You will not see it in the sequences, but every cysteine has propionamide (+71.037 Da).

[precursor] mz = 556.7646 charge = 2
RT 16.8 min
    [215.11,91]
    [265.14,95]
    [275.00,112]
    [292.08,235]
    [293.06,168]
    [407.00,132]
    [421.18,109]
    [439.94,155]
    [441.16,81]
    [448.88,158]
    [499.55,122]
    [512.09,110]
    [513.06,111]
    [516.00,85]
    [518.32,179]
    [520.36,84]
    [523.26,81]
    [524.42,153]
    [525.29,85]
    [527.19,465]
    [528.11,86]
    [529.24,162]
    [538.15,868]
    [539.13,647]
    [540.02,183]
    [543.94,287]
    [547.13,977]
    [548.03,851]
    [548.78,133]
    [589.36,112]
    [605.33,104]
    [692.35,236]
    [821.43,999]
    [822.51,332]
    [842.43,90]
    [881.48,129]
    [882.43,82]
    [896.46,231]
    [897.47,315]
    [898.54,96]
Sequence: YQESSETIR (secure, 98%)
Calculated monoisotopic mass: 1111.5146 Da | Precursor mass error: +0.1 ppm | Explained intensity: 24% | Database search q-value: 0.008 | Order not fixed by the main ion series: Y1-Q2, E6-R9
Fragment matches: 275.00 = b2-NH3+ | 292.08 = b2+ | 421.18 = b3+ | 518.32 = y4+ | 605.33 = y5+ | 692.35 = y6+ | 821.43 = y7+ | 822.51 = y7+ M+1

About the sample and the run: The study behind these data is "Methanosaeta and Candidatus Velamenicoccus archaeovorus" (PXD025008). Recorded for this sample: run type: fraction series; organism: Methanosaeta and Candidatus Velamenicoccus archaeovorus (enrichment culture); material: cells; medium: methanogenic medium with limonene as carbon source; extract: 10 000 S pellet (10kS cells); fraction: gel slice 10. For digestion, trypsin was used. The measurements used LTQ Orbitrap Velos as the mass spectrometer and CID for fragmentation. Fragments were measured at unit resolution, so match them within 0.5 m/z.